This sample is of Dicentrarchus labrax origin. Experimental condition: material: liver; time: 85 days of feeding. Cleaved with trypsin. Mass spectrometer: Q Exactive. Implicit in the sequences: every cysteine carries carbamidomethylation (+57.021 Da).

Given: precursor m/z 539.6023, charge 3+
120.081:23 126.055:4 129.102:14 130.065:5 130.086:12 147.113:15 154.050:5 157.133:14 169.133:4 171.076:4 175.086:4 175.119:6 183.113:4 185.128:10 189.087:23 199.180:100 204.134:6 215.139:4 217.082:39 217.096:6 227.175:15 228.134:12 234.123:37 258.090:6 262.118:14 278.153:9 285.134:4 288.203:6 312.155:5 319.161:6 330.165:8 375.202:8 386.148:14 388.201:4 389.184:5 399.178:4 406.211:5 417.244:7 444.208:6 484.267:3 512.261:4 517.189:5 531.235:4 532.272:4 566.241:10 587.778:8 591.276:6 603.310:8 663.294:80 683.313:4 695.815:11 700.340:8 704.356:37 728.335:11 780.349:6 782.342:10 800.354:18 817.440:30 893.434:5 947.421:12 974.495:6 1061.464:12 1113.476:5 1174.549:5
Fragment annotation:
imm F: 120.081
y1-H2O: 129.102
y1-NH3: 130.086
y1: 147.113
int. SE-CO: 189.087
a2: 199.180
int. SE: 217.082
b2: 227.175
int. LN: 228.134
int. NF-CO: 234.123
int. PC: 258.090
int. NF: 262.118
y2: 278.153
int. FH: 285.134
int. ISE-H2O: 312.155
int. ISE: 330.165
int. LNF: 375.202
int. PCQ: 386.148
y3-H2O: 388.201
y3-NH3: 389.184
int. NFH: 399.178
y3: 406.211
int. SELN: 444.208
int. LNFH: 512.261
int. PCQM: 517.189
y8^2+: 531.235
y4: 566.241
y9^2+: 587.778
y5: 663.294
y11^2+: 695.815
y6: 800.354
b7: 817.440
y7: 947.421
y8: 1061.464
y9: 1174.549
Peptide call: LISELNFHPCQMK (99%)
Mods: only the fixed ones
Monoisotopic mass: 1615.7851 Da
Precursor error: +0.0 ppm
Share of listed intensity explained: 74%
Bonds covered: 10 of 12
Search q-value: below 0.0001
Protein's organism: Dicentrarchus labrax
Residues whose order the peaks leave open: S3-E4